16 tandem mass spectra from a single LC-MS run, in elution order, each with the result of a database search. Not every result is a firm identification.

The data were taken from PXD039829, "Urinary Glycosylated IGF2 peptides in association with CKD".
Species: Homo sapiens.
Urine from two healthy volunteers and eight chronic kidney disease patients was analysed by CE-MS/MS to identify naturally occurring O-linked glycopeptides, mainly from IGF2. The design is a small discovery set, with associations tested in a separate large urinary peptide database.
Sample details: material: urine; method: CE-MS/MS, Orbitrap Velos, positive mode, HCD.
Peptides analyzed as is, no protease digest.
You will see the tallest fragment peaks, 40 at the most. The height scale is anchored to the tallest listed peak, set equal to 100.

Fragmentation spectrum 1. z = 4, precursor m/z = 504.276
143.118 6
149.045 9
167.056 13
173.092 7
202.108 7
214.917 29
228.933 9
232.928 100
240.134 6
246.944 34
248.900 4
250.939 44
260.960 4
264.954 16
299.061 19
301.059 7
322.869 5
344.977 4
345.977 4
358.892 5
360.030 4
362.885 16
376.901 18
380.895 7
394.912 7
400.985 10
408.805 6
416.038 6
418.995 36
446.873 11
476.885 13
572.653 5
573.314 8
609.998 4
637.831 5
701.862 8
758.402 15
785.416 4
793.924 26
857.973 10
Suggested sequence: VAEKALQEYRKKHREE - fairly high, 90%
Fragment annotation: a2 = 143.118, y8++ = 573.314, y9++ = 637.831, y10++ = 701.862, y11++ = 758.402, y12-NH3++ = 785.416, y12++ = 793.924, y13++ = 857.973

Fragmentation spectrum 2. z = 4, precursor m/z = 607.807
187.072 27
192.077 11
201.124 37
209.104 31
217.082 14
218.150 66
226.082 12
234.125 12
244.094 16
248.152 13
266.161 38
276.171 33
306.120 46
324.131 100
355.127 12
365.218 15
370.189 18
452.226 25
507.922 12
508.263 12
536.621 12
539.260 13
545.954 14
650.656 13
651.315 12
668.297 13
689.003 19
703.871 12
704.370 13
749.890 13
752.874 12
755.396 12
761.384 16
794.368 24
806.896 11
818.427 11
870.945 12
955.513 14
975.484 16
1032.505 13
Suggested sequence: DAHKSEVAHRFKDLGEENFKA - high, 99%
Fragment annotation: b2 = 187.072, y2-NH3 = 201.124, int AH = 209.104, int SE = 217.082, y2 = 218.150, int EN-H2O = 226.082, int EN = 244.094, int HK = 266.161, int FK = 276.171, b3-H2O = 306.120, b3 = 324.131, y3 = 365.218, b4 = 452.226, b13+++ = 507.922, b5 = 539.260, b17+++ = 650.656, b6 = 668.297, b12++ = 703.871, b12++ M+1 = 704.370, b13-NH3++ = 752.874, b13++ = 761.384, y7 = 794.368, b17++ = 975.484, b18++ = 1032.505

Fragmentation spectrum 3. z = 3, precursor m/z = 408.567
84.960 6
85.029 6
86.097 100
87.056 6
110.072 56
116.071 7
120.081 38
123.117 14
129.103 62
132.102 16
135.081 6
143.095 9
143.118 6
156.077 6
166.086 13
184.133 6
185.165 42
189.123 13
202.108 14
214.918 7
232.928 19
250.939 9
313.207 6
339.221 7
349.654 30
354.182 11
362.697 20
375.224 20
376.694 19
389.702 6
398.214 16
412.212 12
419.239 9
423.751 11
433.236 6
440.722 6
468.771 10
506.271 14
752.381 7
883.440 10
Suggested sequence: VIKGARDSHAGL - fairly high, 90%
Fragment annotation: imm. L/I = 86.097, imm. H = 110.072, y1 = 132.102, a2 = 185.165, y2 = 189.123, b6++ = 313.207, y10++ = 506.271, y9 = 883.440

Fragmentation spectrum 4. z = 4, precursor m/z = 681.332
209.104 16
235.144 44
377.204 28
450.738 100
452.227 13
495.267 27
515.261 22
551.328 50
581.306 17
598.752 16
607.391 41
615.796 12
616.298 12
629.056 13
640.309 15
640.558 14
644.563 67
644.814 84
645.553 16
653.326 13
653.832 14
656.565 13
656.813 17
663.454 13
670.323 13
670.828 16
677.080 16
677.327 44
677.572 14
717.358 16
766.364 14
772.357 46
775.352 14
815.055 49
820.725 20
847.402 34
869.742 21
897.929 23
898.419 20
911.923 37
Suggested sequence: VYKGGRERTEEQMEEYRGRTTF - fairly high, 90%
Fragment annotation: a2 = 235.144, y7++ = 450.738, y8++ = 515.261, y5 = 581.306, y20++++ = 615.796, b11-NH3++ = 644.814, b11++ = 653.326, b11++ M+1 = 653.832, y21++++ = 656.565, y21++++ M+1 = 656.813, parent-NH3++++ = 677.080, parent-NH3++++ M+1 = 677.327, parent-NH3++++ M+2 = 677.572, b12++ = 717.358, y20+++ = 820.725, b14++ = 847.402, b15++ = 911.923

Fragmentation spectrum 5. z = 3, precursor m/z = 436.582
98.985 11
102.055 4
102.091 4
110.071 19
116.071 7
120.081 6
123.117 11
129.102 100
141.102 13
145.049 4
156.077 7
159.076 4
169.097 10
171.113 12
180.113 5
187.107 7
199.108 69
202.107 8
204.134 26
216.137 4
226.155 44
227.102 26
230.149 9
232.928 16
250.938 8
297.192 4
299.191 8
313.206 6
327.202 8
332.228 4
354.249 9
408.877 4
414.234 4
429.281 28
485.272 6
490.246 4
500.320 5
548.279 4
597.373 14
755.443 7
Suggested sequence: PEPTKSAPAPKKG - high, 99%
Fragment annotation: imm. E = 102.055, y2-NH3 = 187.107, a2 = 199.108, y2 = 204.134, b2 = 227.102, int APK = 297.192, y6++ = 299.191, int PTK = 327.202, y3 = 332.228, int PKK = 354.249, int PTKS = 414.234, y4 = 429.281, int PTKSA = 485.272, y5 = 500.320, y6 = 597.373, y8 = 755.443

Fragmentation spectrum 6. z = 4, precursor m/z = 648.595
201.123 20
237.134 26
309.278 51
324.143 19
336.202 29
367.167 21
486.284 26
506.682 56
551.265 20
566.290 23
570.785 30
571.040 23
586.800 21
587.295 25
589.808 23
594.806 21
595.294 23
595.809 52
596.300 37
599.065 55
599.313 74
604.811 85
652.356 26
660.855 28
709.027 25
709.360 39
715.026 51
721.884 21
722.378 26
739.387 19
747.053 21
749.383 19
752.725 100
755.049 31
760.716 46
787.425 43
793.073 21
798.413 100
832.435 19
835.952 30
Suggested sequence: VVHWDRQPPGVPHDRADRLLDL - fairly high, 90%
Fragment annotation: b3 = 336.202, y8++ = 486.284, b10++ = 586.800, y20++++ = 599.065, y20++++ M+1 = 599.313, y17+++ = 652.356, y11++ = 660.855, y19+++ = 752.725, y14++ = 787.425, y20+++ = 798.413, y15++ = 835.952

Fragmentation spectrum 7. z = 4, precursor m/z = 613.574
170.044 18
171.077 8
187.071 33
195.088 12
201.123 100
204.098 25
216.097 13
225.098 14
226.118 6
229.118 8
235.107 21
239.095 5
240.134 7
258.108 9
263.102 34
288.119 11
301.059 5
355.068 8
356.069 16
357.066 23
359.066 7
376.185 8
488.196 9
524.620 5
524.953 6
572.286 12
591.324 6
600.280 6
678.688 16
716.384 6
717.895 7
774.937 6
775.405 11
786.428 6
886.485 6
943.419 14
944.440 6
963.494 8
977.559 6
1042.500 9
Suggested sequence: FDLSHGSAQVKGHGKKVADALTNA - fairly high, 90%
Fragment annotation: y2-NH3 = 187.071, y2 = 204.098, int GSA = 216.097, a2 = 235.107, int ADA = 258.108, b2 = 263.102, y3-NH3 = 288.119, b3 = 376.185, a5 = 572.286, b5 = 600.280, b20+++ = 678.688, b21+++ = 716.384, b15++ = 775.405, b9 = 943.419, b10 = 1042.500

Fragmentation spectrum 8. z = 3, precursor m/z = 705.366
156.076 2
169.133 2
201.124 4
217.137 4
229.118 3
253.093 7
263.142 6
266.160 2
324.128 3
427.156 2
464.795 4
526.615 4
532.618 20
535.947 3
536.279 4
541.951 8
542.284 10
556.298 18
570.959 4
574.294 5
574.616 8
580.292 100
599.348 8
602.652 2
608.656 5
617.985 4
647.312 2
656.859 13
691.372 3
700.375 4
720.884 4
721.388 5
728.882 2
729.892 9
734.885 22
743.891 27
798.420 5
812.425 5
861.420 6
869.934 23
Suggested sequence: LKNRFLRPGDDSSHDLML - fairly high, 90%
Fragment annotation: y2 = 263.142, int DSSH = 427.156, b7++ = 464.795, b10++ = 599.348, b11++ = 656.859, b12-H2O++ = 691.372, b12++ = 700.375, b13-H2O++ = 734.885, b13++ = 743.891, b14++ = 812.425, b15-NH3++ = 861.420, b15++ = 869.934

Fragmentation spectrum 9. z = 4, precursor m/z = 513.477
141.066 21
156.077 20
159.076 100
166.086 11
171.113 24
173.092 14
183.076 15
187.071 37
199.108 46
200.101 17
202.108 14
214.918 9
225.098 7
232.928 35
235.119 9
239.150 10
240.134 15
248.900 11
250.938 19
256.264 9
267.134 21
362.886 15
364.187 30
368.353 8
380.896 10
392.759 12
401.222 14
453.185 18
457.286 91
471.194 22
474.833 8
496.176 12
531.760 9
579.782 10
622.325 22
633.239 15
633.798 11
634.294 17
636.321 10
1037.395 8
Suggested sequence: DAAQKTDTSHHDQDHPTF - low, 60%
Fragment annotation: a2 = 159.076, y1 = 166.086, b2 = 187.071, y2 = 267.134, y3 = 364.187, int HDQD = 496.176

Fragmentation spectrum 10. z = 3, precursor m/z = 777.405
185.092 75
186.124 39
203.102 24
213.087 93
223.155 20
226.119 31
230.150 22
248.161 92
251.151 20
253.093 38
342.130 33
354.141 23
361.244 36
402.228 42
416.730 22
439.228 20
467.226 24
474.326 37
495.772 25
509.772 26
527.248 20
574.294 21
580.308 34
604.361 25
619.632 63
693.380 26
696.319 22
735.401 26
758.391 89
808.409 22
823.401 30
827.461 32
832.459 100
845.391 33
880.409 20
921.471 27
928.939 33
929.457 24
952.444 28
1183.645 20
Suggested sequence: PDEGKLQHLENELTHDIITK - fairly high, 90%
Fragment annotation: a2 = 185.092, b2 = 213.087, y2-H2O = 230.150, y2 = 248.161, b3 = 342.130, int THD = 354.141, y3 = 361.244, int LTHD = 467.226, y4 = 474.326, b9++ = 509.772, b5 = 527.248, b10++ = 574.294, y7 = 827.461, b16++ = 928.939, y10 = 1183.645

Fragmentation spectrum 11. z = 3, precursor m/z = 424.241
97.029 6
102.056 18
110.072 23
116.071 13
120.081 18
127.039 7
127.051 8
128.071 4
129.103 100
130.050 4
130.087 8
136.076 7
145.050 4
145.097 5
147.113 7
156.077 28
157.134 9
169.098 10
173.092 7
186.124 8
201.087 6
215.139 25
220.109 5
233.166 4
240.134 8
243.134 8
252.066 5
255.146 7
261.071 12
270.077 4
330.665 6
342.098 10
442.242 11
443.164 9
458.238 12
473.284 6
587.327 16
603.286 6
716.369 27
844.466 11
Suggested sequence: LEALKENGGARL - fairly high, 90%
Fragment annotation: imm. E = 102.056, a2 = 215.139, b2 = 243.134, y5 = 473.284, y6 = 587.327, y7 = 716.369, y8 = 844.466

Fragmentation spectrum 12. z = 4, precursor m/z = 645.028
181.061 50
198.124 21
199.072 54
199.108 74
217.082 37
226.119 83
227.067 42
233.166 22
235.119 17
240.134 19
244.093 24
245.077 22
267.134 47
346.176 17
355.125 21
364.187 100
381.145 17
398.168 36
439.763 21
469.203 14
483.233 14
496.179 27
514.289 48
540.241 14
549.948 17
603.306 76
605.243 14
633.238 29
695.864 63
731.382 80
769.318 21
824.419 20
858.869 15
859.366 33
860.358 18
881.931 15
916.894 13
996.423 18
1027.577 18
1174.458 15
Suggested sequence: EDPQGDAAQKTDTSHHDQDHPTF - fairly high, 90%
Fragment annotation: a2 = 217.082, b2-H2O = 227.067, int GDA = 244.093, b2 = 245.077, y2 = 267.134, y3-H2O = 346.176, y3 = 364.187, int DPQG = 398.168, int PQGDA = 469.203, y4-H2O = 483.233, int HDQD = 496.179, int PQGDAA = 540.241, y13++ = 769.318, y7 = 859.366, y8 = 996.423

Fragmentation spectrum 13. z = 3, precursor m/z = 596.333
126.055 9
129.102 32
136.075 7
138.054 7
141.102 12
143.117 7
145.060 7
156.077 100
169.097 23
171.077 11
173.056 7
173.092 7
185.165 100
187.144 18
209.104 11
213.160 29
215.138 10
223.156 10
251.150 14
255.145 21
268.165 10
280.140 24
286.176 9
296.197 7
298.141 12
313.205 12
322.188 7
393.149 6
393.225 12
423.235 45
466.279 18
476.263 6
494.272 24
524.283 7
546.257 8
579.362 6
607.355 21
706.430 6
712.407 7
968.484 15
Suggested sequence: LVTLAAHLPAEFTPAVH - fairly high, 90%
Fragment annotation: int PA-CO = 141.102, y1 = 156.077, int PA = 169.097, a2 = 185.165, int TL-CO = 187.144, int AH = 209.104, b2 = 213.160, int TL = 215.138, int HL-CO = 223.156, int HL = 251.150, y2 = 255.145, int PAV = 268.165, int AAH = 280.140, int TLA = 286.176, b3-H2O = 296.197, int PAE = 298.141, int AHL = 322.188, int LAAH = 393.225, y4 = 423.235, y5 = 524.283, int PAEFT = 546.257, b7 = 706.430, y9 = 968.484

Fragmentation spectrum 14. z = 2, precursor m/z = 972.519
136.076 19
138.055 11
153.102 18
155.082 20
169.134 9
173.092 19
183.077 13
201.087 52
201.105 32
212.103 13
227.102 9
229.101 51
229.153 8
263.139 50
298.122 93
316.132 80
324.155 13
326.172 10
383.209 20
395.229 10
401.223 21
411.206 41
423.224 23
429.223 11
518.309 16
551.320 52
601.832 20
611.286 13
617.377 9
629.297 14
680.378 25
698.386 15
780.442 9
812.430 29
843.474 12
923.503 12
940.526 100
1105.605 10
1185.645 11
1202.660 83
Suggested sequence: EAIPMSIPPEVKFNKPF - fairly high, 90%
Fragment annotation: a2 = 173.092, b2-H2O = 183.077, b2 = 201.087, y2 = 263.139, int PMS-H2O = 298.122, int PMS = 316.132, int PPE = 324.155, int PEV = 326.172, int SIPP = 395.229, int PPEV = 423.224, int KFNK = 518.309, int PPEVK = 551.320, y10++ = 601.832, b6-H2O = 611.286, b6 = 629.297, int PPEVKF = 698.386, y6 = 780.442, y9 = 1105.605, y10 = 1202.660

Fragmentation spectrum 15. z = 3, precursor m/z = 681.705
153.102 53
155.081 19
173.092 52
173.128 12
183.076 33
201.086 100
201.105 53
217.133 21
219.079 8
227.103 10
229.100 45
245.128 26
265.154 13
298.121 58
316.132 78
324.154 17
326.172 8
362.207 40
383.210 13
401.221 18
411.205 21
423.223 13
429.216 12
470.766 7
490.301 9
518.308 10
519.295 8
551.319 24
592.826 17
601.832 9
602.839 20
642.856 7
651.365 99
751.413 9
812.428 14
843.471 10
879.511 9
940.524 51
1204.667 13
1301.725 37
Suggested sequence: EAIPMSIPPEVKFNKPFV - fairly high, 90%
Fragment annotation: a2 = 173.092, b2-H2O = 183.076, b2 = 201.086, int PM-CO = 201.105, int PF-CO = 217.133, int MS = 219.079, int PE = 227.103, int PM = 229.100, int PF = 245.128, y2 = 265.154, int PMS-H2O = 298.121, int PMS = 316.132, int PPE = 324.154, int PEV = 326.172, y3 = 362.207, int PPEV = 423.223, int IPMS = 429.216, y4 = 490.301, int KFNK = 518.308, int PPEVK = 551.319, y10++ = 602.839, y11-NH3++ = 642.856, y11++ = 651.365, y6 = 751.413, y7 = 879.511, y10 = 1204.667, y11 = 1301.725

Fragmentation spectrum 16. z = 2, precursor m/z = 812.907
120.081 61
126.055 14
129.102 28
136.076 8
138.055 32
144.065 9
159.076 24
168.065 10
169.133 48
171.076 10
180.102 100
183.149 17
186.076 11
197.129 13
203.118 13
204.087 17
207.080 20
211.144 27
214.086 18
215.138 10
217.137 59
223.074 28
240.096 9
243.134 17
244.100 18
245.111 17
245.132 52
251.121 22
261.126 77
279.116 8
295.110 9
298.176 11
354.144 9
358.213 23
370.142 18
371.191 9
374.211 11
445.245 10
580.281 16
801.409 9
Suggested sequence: LMIEQNTKSPLFM(+15.99)G - medium, 70%; else LM(+15.99)IEQNTKSPLFMG - very low, 20%
Localization is not certain.
Fragment annotation, assuming the first: imm. F = 120.081, y2-CH4SO = 159.076, a2 = 217.137, y2 = 223.074, b2 = 245.132, int SPL = 298.176, b3 = 358.213, y3 = 370.142, int IEQ = 371.191, int SPLF = 445.245, y5 = 580.281